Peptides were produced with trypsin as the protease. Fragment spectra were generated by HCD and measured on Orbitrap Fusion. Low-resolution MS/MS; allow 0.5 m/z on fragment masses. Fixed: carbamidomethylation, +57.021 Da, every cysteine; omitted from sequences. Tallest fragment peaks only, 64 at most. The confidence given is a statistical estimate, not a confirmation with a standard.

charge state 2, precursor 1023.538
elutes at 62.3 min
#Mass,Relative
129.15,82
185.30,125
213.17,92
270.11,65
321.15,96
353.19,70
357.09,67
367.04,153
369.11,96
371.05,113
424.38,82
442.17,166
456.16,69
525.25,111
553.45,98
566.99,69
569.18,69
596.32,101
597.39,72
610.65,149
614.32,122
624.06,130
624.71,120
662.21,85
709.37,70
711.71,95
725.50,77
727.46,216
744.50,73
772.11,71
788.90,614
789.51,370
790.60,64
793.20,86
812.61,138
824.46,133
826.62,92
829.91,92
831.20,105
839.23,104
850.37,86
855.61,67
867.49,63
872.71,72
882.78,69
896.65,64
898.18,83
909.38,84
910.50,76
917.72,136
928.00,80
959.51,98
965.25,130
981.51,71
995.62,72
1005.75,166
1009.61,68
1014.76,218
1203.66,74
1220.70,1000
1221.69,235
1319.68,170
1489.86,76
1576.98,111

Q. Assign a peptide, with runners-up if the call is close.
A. VLADGTGLVPNHQFYLSSK
Match confidence: very strong
Other candidates: none found

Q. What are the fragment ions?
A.
ion	m/z
y_10	1220.70
y_10+i	1221.69
precursor-18^2	1014.76
b_8	727.46
y_11	1319.68
y_17^2	917.72
y_15^2	824.46
y_18-18^2	965.25
a_2	185.30
b_7	614.32
b_7-18	596.32
y_9-18^2	553.45
y_3	321.15
b_9	826.62
b_2	213.17
y_1-18	129.15
b_14^2	725.50
y_13	1489.86
y_10-17	1203.66
y_6	744.50
y_7	872.71
b_8-18	709.37
b_5	456.16
y_7-17	855.61

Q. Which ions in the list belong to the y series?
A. y3, y6, y7, y10, y11, y13, y15 and y17.